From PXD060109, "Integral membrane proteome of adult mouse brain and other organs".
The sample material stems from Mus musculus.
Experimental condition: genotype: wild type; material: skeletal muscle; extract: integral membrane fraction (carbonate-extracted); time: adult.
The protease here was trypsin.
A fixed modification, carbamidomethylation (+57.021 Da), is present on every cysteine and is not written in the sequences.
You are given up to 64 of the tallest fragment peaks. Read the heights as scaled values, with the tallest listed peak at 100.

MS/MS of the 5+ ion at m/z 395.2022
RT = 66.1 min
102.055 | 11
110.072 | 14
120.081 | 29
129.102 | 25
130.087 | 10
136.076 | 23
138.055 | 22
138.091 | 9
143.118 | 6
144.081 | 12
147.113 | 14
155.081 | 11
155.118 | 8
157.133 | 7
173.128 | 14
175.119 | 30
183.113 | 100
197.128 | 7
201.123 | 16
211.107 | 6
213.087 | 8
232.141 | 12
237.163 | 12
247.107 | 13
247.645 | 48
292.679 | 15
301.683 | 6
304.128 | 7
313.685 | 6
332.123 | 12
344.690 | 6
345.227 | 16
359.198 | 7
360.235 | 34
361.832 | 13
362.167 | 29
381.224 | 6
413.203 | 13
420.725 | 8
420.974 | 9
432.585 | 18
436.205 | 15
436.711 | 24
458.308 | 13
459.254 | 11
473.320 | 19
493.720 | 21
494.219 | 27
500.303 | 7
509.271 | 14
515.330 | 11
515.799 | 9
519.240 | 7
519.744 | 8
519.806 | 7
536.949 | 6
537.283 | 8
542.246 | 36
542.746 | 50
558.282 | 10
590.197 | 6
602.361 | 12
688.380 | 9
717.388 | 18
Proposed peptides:
#1 EVAM(+15.99)DDHKLSLDELGRK, probability 0.99
Molecular formula: C82H138N24O30S | Calculated mass: 1970.9731 Da | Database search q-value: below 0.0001 | Protein match: Sodium/potassium-transporting ATPase subunit alpha-2 (Atp1a2, Q6PIE5) | Observed mass: 1970.975 Da
Assignments: 147.113: y1 +K, 360.235: y3 +GR, 473.320: y4 +L, 237.163: y4++, 602.361: y5 +E, 301.683: y5++, 717.388: y6 +D, 359.198: y6++, 459.254: y8++ +SL, 515.799: y9++ +L, 432.585: y11+++ +HK, 509.271: y13+++ +DD, 558.282: y14+++ +M(+15.99), 129.102: y1-H2O, 130.087: y1-NH3, 292.679: y5-H2O++, 211.107: b2-H2O, 519.240: b9-H2O++, 102.055: a1, 201.123: a2, 110.072: imm(H), 519.744: b9-H2O++ isotope